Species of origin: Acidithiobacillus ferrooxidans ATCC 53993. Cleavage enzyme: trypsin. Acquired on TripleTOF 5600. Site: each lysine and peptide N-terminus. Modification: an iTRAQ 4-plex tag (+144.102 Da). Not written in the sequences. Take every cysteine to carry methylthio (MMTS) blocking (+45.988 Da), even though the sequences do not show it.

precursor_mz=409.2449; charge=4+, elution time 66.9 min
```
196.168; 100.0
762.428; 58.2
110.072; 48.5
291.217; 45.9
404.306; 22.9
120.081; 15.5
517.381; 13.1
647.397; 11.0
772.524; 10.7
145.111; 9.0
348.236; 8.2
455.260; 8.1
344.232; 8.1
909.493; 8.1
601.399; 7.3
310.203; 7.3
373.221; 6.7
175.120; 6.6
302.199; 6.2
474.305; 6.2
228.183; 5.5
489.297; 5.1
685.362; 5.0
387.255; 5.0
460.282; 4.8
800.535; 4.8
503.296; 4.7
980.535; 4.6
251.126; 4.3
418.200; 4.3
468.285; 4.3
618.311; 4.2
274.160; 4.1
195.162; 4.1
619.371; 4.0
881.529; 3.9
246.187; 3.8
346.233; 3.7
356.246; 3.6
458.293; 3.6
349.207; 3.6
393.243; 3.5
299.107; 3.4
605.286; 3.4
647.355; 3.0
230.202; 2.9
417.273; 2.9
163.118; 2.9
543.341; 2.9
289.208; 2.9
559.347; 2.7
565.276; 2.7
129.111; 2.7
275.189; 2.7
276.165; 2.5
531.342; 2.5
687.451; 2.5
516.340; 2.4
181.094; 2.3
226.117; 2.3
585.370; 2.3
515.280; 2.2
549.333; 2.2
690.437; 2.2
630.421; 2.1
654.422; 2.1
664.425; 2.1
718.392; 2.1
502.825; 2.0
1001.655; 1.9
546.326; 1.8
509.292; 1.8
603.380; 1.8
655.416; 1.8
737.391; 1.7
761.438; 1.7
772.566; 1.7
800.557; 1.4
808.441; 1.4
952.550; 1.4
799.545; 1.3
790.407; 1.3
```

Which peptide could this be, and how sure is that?
KTEDFAHLIK, probability 99%

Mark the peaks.
H immonium (110.072), F immonium (120.081), intact tag (145.111), y1 (291.217), y2 (404.306), b5²⁺ (455.260), y3 (517.381), b3 (647.397), b4 (762.428), b5 (909.493), b6 (980.535)

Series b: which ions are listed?
b3, b4, b5 and b6.

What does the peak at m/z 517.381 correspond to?
You are looking at y3 at m/z 517.381, which corresponds to the last 3 residues (LIK), charge 1+.